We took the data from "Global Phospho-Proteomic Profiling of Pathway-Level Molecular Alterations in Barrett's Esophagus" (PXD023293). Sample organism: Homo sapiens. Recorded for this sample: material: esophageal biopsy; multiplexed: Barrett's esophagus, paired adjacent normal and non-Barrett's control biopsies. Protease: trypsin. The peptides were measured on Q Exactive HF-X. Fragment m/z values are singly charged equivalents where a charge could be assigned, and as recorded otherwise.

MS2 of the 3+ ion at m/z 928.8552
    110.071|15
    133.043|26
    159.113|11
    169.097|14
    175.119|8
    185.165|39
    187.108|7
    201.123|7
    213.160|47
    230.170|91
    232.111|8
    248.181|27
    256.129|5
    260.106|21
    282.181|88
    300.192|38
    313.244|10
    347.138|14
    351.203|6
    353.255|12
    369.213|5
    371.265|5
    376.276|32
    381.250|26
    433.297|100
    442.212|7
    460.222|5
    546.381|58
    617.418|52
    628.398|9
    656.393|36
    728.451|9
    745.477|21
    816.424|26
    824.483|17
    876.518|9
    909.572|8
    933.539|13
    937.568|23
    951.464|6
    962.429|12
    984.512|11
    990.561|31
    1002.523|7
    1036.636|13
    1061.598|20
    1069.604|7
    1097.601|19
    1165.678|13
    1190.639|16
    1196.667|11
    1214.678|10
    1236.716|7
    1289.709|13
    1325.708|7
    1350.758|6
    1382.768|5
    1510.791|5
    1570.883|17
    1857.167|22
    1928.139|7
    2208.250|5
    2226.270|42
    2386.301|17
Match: VLSVC(cam)PSNK(tmt)PAIVEAGGMQALGK(tmt) (confidence 99%)
PTMs: carbamidomethylation on C5, a TMT 6/10/11-plex tag on K9 and a TMT 6/10/11-plex tag on K23
Error: -0.2 ppm
Explained intensity: 77%
Source protein: Junction plakoglobin (JUP, P14923)
Residues: 337-359
Precursor neutral mass: 2783.544 Da
Order taken from the database: V1-L2, P6-N8, P10-A11
Marked peaks:
C(cam) immonium 133.043
internal-SV-CO 159.113
internal-PA 169.097
a2 185.165
internal-SV 187.108
internal-LS 201.123
b2 213.160
intact tag 230.170
internal-VC(cam)-CO 232.111
internal-VC(cam) 260.106
b3-H2O 282.181
b3 300.192
internal-SVC(cam) 347.138
y1 376.276
b4-H2O 381.250
y2 433.297
internal-LSVC(cam) 460.222
y3 546.381
y4 617.418
internal-PSNK(tmt) 656.393
y5-NH3 728.451
y5 745.477
internal-PSNK(tmt)PA 824.483
y6 876.518
y7 933.539
y8 990.561
y9 1061.598
y10 1190.639
b9-H2O 1196.667
b9 1214.678
y11 1289.709
b11 1382.768
y14 1570.883
y15 1928.139
y18-H2O 2208.250
y18 2226.270
y19 2386.301